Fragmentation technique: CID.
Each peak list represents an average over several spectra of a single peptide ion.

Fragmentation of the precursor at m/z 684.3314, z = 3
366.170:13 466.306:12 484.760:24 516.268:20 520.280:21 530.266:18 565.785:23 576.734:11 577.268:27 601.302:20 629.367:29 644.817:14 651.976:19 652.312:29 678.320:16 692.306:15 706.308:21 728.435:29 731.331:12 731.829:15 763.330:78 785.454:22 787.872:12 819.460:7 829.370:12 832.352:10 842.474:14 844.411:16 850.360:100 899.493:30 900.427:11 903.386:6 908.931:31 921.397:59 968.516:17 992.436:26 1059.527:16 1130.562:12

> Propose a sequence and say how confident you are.
RPVLYVGGGC[+57.0215]AASGEELC[+57.0215]R - very high

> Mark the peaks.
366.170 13 ?
466.306 12 b4
484.760 24 ?
516.268 20 ?
520.280 21 ?
530.266 18 b10^2
565.785 23 b11^2
576.734 11 y10^2
577.268 27 y4
601.302 20 b12^2
629.367 29 b5
644.817 14 b13^2
651.976 19 ?
652.312 29 ?
678.320 16 precursor-H2O^3
692.306 15 ?
706.308 21 y5
728.435 29 b6
731.331 12 ?
731.829 15 ?
763.330 78 y6
785.454 22 b7
787.872 12 ?
819.460 7 ?
829.370 12 ?
832.352 10 y7-H2O
842.474 14 b8
844.411 16 ?
850.360 100 y7
899.493 30 b9
900.427 11 ?
903.386 6 y8-H2O
908.931 31 ?
921.397 59 y8
968.516 17 ?
992.436 26 y9
1059.527 16 b10
1130.562 12 b11

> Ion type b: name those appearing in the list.
b4, b5, b6, b7, b8, b9, b10, b11, b12 and b13.

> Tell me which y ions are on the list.
y4, y5, y6, y7, y8, y9 and y10.

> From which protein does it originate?
Acetolactate synthase 2, chloroplastic (ALS2, Q41769), residues 269 to 287.